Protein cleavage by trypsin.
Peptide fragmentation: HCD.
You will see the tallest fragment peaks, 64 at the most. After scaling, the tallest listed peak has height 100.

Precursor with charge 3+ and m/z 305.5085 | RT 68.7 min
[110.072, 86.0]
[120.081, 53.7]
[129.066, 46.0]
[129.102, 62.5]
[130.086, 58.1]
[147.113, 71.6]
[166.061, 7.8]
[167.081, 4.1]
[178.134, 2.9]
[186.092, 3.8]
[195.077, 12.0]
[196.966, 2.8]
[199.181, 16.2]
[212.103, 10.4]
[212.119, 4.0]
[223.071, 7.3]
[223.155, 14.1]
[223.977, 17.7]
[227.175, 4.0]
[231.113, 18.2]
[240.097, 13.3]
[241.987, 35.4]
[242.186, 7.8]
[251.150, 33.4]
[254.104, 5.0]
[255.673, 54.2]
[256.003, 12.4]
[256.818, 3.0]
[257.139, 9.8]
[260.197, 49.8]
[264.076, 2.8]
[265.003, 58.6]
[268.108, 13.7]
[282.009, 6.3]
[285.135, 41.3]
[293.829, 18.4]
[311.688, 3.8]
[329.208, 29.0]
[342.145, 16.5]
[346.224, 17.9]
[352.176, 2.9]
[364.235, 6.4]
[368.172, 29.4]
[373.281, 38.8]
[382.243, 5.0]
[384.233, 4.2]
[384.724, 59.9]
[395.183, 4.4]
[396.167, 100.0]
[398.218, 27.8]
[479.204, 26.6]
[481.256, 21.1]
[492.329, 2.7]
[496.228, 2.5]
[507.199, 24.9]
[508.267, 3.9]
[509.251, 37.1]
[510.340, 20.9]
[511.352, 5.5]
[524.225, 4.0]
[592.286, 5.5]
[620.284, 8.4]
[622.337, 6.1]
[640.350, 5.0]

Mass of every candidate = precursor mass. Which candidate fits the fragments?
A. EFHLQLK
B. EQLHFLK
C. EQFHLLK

Answer: C
In terms of matched b and y ions, the counts are 2 for A, 3 for B and 6 for C.

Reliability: firm
Assigned peaks: 110.072 is imm H; 120.081 is imm F; 129.102 is y1-H2O; 130.086 is y1-NH3; 147.113 is y1; 240.097 is b2-H2O; 242.186 is y2-H2O; 255.673 is y4^2; 260.197 is y2; 329.208 is y5^2; 364.235 is int. HLL; 373.281 is y3; 384.724 is y6-NH3^2; 398.218 is int. FHL; 492.329 is y4-H2O; 510.340 is y4; 524.225 is b4-H2O